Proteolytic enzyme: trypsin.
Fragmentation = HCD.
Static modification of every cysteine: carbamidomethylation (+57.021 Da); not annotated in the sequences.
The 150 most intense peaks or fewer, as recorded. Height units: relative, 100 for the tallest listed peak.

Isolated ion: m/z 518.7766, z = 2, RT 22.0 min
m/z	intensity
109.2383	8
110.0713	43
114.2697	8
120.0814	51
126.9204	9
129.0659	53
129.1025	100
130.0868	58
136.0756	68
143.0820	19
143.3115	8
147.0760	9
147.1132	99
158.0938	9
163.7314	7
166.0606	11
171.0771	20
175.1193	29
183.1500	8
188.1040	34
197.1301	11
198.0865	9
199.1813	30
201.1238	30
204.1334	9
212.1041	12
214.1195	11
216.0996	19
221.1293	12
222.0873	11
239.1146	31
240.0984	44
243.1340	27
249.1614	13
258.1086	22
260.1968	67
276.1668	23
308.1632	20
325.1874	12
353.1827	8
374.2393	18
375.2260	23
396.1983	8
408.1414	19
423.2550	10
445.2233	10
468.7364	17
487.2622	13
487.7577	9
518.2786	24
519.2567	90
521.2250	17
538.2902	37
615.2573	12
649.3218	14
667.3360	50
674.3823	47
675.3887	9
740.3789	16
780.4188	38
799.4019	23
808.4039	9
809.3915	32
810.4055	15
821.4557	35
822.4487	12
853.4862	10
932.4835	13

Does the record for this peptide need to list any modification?
No.

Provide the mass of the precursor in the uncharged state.
The expression (m/z − 1.00728) × 2 evaluates to 1035.539 Da.

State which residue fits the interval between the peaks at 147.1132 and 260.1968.
The gap amounts to 113.0836; the matching residue is leucine or isoleucine (L/I) at residue mass 113.0841.

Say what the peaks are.
147.11 y1 +K | 260.20 y2 +I | 374.24 y3 +N | 674.38 y6 +SNV | 821.46 y7 +F | 216.10 b2 +NT | 129.10 y1-18 | 130.09 y1-17 | 198.09 b2-18 | 188.10 a2 | 120.08 imm(F) | 675.39 y6+i

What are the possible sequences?
NTFSNVNIK
Confidence in the match: good, 95%